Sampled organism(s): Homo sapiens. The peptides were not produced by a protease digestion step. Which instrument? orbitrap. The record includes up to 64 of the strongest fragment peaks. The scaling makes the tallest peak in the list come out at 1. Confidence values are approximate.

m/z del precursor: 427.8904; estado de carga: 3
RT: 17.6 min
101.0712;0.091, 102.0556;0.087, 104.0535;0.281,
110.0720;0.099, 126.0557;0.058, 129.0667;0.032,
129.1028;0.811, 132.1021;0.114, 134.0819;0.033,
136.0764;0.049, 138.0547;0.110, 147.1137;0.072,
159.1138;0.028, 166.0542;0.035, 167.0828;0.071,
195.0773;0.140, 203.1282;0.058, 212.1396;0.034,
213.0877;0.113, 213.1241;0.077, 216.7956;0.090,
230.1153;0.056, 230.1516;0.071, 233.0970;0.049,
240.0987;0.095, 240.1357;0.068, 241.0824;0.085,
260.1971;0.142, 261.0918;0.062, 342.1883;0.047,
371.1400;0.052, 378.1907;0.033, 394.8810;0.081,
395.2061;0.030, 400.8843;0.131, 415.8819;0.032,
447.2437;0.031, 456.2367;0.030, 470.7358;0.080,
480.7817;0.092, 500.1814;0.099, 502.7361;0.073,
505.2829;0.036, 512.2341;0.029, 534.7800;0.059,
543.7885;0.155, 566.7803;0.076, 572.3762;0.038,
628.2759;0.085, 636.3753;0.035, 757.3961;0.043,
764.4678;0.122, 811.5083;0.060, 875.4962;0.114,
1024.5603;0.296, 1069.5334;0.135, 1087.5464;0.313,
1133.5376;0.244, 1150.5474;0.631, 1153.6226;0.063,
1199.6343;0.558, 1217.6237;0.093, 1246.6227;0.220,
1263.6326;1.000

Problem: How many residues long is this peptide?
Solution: Peptide length = 10 residues.

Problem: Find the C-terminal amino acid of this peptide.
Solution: L/I = leucine or isoleucine.

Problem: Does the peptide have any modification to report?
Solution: Yes, record oxidation on M6.

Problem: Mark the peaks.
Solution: 132.1021 y1 +I; 260.1971 y2 +K; 636.3753 y5 +M[Oxidation]TK; 764.4678 y6 +K; 1024.5603 y8 +ME; 342.1883 y8 3+; 1150.5474 b9; 572.3762 y5-CH4SO; 875.4962 y7-H2O; 240.0987 b2-H2O; 241.0824 b2-NH3; 371.1400 b3-H2O; 500.1814 b4-H2O; 628.2759 b5-H2O; 502.7361 b8-H2O 2+; 1133.5376 b9-NH3; 566.7803 b9-H2O 2+; 101.0712 a1; 230.1153 a2; 505.2829 int. KM[Oxidation]TK; 102.0556 imm(E); 104.0535 imm(M)

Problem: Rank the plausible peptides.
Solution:
1) QEMEKM[Oxidation]TKKI, probability 99%